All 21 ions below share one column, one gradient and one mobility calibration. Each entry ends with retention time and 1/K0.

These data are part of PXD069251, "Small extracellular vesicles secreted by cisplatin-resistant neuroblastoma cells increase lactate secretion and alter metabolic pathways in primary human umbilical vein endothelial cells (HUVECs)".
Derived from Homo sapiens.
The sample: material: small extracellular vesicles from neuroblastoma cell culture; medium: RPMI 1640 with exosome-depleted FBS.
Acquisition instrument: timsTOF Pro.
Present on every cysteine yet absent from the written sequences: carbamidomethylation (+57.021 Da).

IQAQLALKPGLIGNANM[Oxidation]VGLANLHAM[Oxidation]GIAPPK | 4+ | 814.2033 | 40.8 min | 1.069
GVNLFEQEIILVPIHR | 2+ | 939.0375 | 49.5 min | 1.172
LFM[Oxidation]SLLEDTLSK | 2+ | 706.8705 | 44.4 min | 0.998
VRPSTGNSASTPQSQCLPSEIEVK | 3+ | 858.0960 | 23.9 min | 0.982
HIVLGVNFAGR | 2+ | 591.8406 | 28.4 min | 0.922
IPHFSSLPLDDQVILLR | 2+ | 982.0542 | 47.3 min | 1.184
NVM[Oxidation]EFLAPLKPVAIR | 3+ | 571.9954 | 39.9 min | 0.890
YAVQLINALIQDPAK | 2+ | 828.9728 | 48.4 min | 1.094
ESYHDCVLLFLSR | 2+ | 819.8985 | 41.2 min | 1.064
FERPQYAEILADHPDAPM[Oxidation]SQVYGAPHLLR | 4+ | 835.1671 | 35.8 min | 1.124
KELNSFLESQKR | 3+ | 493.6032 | 15.2 min | 0.804
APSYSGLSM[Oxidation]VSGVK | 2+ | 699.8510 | 24.4 min | 0.983
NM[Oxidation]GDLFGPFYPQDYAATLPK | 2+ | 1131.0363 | 49.7 min | 1.240
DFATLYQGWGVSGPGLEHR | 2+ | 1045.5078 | 43.4 min | 1.247
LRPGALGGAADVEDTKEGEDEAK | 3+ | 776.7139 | 18.3 min | 0.978
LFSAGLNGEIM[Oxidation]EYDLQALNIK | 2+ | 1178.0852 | 50.0 min | 1.251
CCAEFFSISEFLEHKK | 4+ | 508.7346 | 41.9 min | 0.767
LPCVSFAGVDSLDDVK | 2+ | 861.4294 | 43.4 min | 1.087
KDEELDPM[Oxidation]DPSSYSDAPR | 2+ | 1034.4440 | 21.4 min | 1.139
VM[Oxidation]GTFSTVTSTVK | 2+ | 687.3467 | 23.6 min | 0.992
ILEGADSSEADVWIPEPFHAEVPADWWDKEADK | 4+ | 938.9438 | 51.4 min | 1.046